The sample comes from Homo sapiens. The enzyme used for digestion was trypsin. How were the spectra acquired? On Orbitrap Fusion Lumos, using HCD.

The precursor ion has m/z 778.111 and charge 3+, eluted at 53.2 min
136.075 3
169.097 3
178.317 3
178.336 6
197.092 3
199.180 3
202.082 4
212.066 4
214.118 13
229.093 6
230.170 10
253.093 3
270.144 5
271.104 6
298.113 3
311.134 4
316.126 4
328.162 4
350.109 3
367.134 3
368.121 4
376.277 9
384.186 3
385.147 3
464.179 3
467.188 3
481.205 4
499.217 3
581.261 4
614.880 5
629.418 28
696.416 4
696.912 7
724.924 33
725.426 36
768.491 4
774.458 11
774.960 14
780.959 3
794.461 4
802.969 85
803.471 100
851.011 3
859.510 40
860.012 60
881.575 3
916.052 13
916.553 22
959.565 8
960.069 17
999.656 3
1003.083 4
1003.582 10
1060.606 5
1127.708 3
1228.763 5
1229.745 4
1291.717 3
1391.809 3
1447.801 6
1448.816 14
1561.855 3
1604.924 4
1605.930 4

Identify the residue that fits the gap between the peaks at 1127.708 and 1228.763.
Delta = 101.055; match: threonine (T) (residue mass 101.048).

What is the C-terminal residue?
That is lysine (K).

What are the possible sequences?
VNNSSLIGVGYTQTLRPGVK[TMT6plex] (confidence 99%)

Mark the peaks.
136.075: imm Y | 197.092: b2-NH3 | 202.082: NS internal | 214.118: b2 | 229.093: NN internal | 230.170: cleaved tag | 298.113: NNS-H2O internal | 311.134: b3-NH3 | 316.126: NNS internal | 328.162: b3 | 376.277: y1 | 614.880: y9(2+) | 629.418: y4 | 696.416: y10(2+) | 696.912: y10(2+) iso1 | 724.924: y11(2+) | 725.426: y11(2+) iso1 | 768.491: y5-NH3 | 774.458: y12(2+) | 774.960: y12(2+) iso1 | 794.461: y13-NH3(2+) | 802.969: y13(2+) | 803.471: y13(2+) iso1 | 859.510: y14(2+) | 860.012: y14(2+) iso1 | 881.575: y6-NH3 | 916.052: y15(2+) | 916.553: y15(2+) iso1 | 959.565: y16(2+) | 999.656: y7 | 1003.083: y17(2+) | 1003.582: y17(2+) iso1 | 1127.708: y8 | 1228.763: y9 | 1391.809: y10 | 1604.924: y13 | 1605.930: y13 iso1

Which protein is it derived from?
Non-selective voltage-gated ion channel VDAC2 (VDAC2, P45880), residues 248 to 267.

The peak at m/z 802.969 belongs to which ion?
The peak at m/z 802.969 is assigned to y13(2+), which represents the last 13 residues (GVGYTQTLRPGVK), charge 2+.

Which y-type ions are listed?
y1, y4, y7, y8, y9, y10, y11, y12, y13, y14, y15, y16 and y17.

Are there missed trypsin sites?
Missed cleavages: none.